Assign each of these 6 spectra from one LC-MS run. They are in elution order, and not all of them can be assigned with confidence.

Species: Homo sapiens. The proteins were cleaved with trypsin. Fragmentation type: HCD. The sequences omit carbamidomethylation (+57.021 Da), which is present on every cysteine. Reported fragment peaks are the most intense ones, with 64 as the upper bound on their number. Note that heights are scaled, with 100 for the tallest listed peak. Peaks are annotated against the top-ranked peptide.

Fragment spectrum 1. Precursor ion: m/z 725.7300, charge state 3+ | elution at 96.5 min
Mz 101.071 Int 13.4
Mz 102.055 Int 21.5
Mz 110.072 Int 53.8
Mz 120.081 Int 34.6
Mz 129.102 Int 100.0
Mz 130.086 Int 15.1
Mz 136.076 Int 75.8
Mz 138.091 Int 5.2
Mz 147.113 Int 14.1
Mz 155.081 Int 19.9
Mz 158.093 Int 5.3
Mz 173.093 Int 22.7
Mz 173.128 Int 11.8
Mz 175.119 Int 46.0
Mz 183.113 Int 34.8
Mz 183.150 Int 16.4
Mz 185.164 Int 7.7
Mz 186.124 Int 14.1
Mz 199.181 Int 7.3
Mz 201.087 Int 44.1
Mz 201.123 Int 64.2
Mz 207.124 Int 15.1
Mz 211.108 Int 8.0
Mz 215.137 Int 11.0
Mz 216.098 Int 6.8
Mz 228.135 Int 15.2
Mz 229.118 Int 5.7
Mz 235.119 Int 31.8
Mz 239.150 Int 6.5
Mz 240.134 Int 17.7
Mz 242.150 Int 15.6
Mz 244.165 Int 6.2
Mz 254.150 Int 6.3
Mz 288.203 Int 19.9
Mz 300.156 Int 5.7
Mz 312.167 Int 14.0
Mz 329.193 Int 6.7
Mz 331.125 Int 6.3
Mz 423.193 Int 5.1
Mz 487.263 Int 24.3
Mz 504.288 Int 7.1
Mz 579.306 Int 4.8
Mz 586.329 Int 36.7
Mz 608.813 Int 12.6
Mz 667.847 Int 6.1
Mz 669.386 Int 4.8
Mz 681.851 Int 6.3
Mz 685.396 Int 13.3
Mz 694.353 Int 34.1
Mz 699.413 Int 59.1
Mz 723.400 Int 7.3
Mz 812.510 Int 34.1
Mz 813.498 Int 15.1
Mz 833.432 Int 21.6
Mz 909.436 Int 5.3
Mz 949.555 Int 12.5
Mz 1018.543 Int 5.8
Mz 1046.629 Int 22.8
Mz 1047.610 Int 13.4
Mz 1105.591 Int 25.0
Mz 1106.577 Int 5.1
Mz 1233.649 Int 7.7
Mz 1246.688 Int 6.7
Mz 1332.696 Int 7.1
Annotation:
m/z 175.119: y1
m/z 329.193: y3
m/z 487.263: y5
m/z 586.329: y6
m/z 699.413: y7
m/z 812.510: y8
m/z 949.555: y9
m/z 1246.688: y12
m/z 201.087: b2
m/z 300.156: b3
m/z 669.386: b6
m/z 681.851: b12^2
m/z 158.093: y1-NH3
m/z 312.167: y3-NH3
m/z 173.093: a2
m/z 101.071: immonium Q
m/z 102.055: immonium E
m/z 110.072: immonium H
Match: AEVQKLQMEAPHIIVGTPGR via the M+1 peak
How sure: 0.90
Also possible: nothing close
Molecular formula: C95H160N28O28S; Calculated mass: 2173.1678 Da; Stretches of unproven order: A1-E2, Q4-L6, Q7-M8, E9-P11, G16-T17, P18-G19

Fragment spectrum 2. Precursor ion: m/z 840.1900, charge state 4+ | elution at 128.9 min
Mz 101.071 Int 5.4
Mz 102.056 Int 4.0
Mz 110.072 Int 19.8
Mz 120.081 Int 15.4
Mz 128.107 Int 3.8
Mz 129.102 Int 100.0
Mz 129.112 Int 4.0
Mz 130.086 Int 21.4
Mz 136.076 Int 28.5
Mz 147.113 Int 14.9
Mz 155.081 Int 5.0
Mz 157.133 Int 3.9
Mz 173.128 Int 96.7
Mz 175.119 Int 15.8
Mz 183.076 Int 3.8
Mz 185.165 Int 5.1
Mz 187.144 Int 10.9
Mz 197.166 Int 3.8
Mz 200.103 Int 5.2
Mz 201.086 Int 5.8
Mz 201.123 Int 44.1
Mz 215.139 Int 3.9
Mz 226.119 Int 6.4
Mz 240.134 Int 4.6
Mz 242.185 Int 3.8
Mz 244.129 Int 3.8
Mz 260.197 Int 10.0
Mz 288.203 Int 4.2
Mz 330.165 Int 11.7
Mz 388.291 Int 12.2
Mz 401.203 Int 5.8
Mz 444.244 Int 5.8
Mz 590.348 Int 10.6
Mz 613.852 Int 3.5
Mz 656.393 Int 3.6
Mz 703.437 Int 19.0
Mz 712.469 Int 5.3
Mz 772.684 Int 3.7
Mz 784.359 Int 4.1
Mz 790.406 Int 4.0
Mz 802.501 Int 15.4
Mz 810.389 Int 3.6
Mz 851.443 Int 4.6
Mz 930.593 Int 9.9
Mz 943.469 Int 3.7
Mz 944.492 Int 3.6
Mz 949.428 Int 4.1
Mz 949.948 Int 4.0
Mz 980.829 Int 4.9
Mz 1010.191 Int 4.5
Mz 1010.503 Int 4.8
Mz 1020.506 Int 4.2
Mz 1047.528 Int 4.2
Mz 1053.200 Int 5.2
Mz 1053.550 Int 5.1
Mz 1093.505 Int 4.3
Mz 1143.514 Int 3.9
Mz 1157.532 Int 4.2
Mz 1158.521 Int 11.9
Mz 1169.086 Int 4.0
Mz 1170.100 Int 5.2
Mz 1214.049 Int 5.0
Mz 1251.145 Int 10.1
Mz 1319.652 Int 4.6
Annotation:
m/z 147.113: y1
m/z 260.197: y2
m/z 388.291: y3
m/z 590.348: y5
m/z 703.437: y6
m/z 802.501: y7
m/z 930.593: y8
m/z 201.123: b2
m/z 330.165: b3
m/z 401.203: b4
m/z 1020.506: b9
m/z 1157.532: b19^2
m/z 1214.049: b20^2
m/z 129.102: y1-H2O
m/z 130.086: y1-NH3
m/z 242.185: y2-H2O
m/z 173.128: a2
m/z 183.076: int(EA-H2O)
m/z 200.103: int(AQ)
m/z 201.086: int(EA)
m/z 244.129: int(DK)
m/z 444.244: int(LSDK)
m/z 101.071: immonium Q
m/z 102.056: immonium E
m/z 129.112: immonium R
m/z 136.076: immonium Y
Match: SLEAQAEKYSQKEDRYEEEIKVLSDKLK via the M+1 peak
How sure: 0.90
Also possible: nothing close
Molecular formula: C146H238N38O52; Calculated mass: 3355.7147 Da; Stretches of unproven order: S1-L2, Q5-Y9, S10-E19, S24-D25

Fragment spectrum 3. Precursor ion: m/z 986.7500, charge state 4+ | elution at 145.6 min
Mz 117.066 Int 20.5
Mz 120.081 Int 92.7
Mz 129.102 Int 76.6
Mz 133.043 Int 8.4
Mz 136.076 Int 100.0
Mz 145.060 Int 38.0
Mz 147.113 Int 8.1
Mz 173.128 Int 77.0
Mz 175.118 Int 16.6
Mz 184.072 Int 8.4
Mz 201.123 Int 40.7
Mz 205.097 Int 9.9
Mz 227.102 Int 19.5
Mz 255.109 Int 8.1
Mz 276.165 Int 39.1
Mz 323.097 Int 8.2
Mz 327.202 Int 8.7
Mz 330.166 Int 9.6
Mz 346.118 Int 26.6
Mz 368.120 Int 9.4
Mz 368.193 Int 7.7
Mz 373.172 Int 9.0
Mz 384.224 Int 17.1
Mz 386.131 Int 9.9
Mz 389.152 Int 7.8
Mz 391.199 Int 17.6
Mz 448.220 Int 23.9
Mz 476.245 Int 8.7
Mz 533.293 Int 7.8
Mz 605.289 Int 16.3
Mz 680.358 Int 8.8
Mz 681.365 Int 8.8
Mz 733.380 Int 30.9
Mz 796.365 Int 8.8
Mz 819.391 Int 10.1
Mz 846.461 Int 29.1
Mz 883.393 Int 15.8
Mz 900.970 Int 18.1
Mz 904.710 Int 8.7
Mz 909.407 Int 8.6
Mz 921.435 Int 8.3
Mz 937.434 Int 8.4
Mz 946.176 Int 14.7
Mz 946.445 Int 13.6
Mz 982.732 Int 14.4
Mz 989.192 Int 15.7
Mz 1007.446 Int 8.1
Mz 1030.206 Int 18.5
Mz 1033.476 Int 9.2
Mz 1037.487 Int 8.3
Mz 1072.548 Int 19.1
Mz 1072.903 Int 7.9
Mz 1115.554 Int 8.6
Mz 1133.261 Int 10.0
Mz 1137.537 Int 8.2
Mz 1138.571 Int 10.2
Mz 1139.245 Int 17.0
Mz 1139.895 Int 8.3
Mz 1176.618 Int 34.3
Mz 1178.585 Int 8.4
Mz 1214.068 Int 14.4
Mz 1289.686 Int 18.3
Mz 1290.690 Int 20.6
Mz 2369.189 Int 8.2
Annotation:
m/z 175.118: y1
m/z 276.165: y2
m/z 476.245: y4
m/z 605.289: y5
m/z 733.380: y6
m/z 846.461: y7
m/z 1176.618: y10
m/z 1289.686: y11
m/z 201.123: b2
m/z 330.166: b3
m/z 1214.068: b20^2
m/z 1072.548: y9-NH3
m/z 173.128: a2
m/z 373.172: int(KED)
m/z 136.076: immonium Y
m/z 1290.690: y11 isotope
Match: SLEAQAEKYSQKEDRYEEEIKVLSDKLKEAETR via the M+1 peak
How sure: 0.65
Also possible: SLEAQ[Deamidated]AEKYSQKEDRYEEEIKVLSDKLKEAETR - 0.15; SLEAQAEKYSQ[Deamidated]KEDRYEEEIKVLSDKLKEAETR - 0.10

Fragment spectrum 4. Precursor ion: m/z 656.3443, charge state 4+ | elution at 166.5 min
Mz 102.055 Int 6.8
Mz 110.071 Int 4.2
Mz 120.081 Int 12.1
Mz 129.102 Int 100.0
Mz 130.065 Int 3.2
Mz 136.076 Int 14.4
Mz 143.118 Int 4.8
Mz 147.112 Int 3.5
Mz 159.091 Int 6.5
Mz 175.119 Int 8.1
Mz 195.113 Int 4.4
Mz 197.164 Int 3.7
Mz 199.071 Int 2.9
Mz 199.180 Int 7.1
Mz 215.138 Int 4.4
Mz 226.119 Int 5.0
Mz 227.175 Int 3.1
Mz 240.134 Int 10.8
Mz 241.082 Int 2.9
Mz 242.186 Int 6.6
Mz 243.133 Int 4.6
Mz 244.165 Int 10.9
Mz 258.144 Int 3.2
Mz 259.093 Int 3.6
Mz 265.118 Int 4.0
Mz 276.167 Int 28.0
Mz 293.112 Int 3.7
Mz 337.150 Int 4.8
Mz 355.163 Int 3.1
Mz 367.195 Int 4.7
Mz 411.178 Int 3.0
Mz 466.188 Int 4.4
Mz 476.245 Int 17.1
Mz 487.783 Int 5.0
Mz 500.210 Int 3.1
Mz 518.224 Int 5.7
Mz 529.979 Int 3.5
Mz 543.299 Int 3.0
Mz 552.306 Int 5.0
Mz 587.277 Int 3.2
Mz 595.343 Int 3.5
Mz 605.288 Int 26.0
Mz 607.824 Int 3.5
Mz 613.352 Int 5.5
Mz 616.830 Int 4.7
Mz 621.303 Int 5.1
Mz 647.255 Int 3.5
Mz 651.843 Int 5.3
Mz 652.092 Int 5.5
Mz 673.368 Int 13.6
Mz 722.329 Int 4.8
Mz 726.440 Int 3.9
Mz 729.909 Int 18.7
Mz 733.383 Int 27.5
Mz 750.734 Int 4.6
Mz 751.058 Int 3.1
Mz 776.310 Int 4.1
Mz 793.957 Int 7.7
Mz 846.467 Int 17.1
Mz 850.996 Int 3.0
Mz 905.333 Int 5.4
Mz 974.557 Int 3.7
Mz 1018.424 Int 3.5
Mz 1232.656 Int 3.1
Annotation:
m/z 175.119: y1
m/z 276.167: y2
m/z 476.245: y4
m/z 605.288: y5
m/z 733.383: y6
m/z 367.195: y6^2
m/z 846.467: y7
m/z 974.557: y8
m/z 487.783: y8^2
m/z 552.306: y9^2
m/z 1232.656: y10
m/z 616.830: y10^2
m/z 673.368: y11^2
m/z 729.909: y12^2
m/z 793.957: y13^2
m/z 750.734: y18^3
m/z 587.277: y5-H2O
m/z 543.299: y9-H2O^2
m/z 607.824: y10-H2O^2
m/z 355.163: b3-H2O
m/z 518.224: b4-H2O
m/z 776.310: b6-H2O
m/z 1018.424: b8-H2O
m/z 102.055: a1
m/z 651.843: prec-H2O^4
m/z 652.092: prec-NH3^4
m/z 199.180: int(LL-CO)
m/z 215.138: int(EI-CO)
m/z 227.175: int(LL)
m/z 240.134: int(EK-H2O)
m/z 241.082: int(EE-H2O)
m/z 242.186: int(IK)
m/z 243.133: int(EI)
m/z 258.144: int(EK)
m/z 259.093: int(EE)
m/z 265.118: int(YE-CO)
m/z 293.112: int(YE)
m/z 136.076: immonium Y
Match: EDKYEEEIKLLEEKLKEAETR
How sure: 0.98
Also possible: nothing close
Molecular formula: C114H188N28O42; Calculated mass: 2621.3436 Da; Mass error: +1.7 ppm; Stretches of unproven order: E1-K3, Y4-I8, A18-E19

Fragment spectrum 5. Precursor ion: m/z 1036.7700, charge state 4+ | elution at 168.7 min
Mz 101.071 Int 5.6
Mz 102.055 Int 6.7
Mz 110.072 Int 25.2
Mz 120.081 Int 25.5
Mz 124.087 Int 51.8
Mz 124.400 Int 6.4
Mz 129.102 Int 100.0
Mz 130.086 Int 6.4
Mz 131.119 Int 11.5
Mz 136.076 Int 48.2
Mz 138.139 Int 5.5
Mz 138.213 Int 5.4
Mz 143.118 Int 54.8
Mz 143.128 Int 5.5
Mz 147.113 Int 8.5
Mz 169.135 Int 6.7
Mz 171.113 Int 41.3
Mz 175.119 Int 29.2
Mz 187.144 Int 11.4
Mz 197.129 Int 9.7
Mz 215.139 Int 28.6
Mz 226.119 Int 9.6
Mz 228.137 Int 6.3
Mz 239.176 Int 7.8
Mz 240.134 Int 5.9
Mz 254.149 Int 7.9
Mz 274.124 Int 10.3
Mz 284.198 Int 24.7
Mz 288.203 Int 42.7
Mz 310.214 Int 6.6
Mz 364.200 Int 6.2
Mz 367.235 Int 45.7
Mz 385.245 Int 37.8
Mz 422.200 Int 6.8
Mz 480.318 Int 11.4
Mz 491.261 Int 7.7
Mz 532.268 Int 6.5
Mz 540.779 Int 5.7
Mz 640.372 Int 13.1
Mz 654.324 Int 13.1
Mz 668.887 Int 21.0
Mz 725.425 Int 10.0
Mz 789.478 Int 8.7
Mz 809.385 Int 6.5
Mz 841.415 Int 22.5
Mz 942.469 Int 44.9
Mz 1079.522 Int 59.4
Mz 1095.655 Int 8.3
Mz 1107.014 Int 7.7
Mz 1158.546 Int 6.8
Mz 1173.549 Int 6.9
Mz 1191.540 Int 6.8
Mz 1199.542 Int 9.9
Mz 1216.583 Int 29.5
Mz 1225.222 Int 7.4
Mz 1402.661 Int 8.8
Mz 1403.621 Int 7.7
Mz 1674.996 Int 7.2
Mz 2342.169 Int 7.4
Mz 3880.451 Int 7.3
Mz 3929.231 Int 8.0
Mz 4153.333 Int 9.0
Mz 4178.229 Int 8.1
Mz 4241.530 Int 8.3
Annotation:
m/z 175.119: y1
m/z 288.203: y2
m/z 841.415: y6
m/z 942.469: y7
m/z 1079.522: y8
m/z 1216.583: y9
m/z 1402.661: y10
m/z 1173.549: y27^3
m/z 171.113: b2
m/z 284.198: b3
m/z 385.245: b4
m/z 789.478: b7
m/z 1199.542: y9-NH3
m/z 367.235: b4-H2O
m/z 480.318: b5-H2O
m/z 143.118: a2
m/z 187.144: int(LT-CO)
m/z 197.129: int(LT-H2O)
m/z 215.139: int(LT)
m/z 102.055: immonium E
m/z 110.072: immonium H
m/z 120.081: immonium F
m/z 136.076: immonium Y
Match: GILTLKYPMEHGIITNWDDMEK[Carbamyl]IWHHTFYNELR
How sure: 0.55
Also possible: GILTLK[Carbamyl]YPMEHGIITNWDDMEKIWHHTFYNELR - 0.35
Same sequence; the site is what is uncertain.

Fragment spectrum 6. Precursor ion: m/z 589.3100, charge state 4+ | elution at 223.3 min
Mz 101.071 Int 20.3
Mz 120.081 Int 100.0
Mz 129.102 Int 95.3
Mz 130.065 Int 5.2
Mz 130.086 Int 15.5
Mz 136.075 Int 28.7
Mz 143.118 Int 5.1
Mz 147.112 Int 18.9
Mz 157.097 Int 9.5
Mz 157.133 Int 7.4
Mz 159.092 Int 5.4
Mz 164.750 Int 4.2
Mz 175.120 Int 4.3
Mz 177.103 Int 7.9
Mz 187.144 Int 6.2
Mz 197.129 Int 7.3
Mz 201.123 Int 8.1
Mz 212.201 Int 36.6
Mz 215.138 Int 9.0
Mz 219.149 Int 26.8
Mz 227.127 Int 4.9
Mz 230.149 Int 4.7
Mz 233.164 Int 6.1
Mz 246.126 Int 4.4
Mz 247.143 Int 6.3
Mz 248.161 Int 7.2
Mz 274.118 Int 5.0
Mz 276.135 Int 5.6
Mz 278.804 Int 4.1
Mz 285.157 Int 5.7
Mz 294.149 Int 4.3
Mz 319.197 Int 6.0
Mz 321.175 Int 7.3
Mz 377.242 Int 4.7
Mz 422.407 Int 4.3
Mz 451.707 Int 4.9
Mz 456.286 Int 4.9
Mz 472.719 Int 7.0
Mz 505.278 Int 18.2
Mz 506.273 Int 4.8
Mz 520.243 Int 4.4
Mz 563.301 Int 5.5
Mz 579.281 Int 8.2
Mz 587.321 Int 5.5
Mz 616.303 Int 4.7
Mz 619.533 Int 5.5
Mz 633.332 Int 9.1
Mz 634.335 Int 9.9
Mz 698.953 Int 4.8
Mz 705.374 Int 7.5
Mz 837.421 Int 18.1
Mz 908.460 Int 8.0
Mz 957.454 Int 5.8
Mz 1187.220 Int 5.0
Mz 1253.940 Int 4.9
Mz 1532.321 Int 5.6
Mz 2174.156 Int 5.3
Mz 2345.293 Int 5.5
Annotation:
m/z 147.112: y1
m/z 248.161: y2
m/z 319.197: y3
m/z 505.278: y4
m/z 633.332: y5
m/z 837.421: y7
m/z 908.460: y8
m/z 157.097: b2
m/z 285.157: b3
m/z 130.086: y1-NH3
m/z 230.149: y2-H2O
m/z 616.303: y5-NH3
m/z 129.102: a2
m/z 276.135: int(FQ)
m/z 520.243: int(YLNE)
m/z 101.071: immonium Q
m/z 120.081: immonium F
m/z 136.075: immonium Y
m/z 159.092: immonium W
m/z 634.335: y5 isotope
Match: GVQYLNEIKDSVVAGFQWATK via the M+1 peak
How sure: 0.85
Also possible: nothing close
Molecular formula: C108H165N27O32; Calculated mass: 2352.2114 Da; Stretches of unproven order: G1-V2, Y4-V13, G15-F16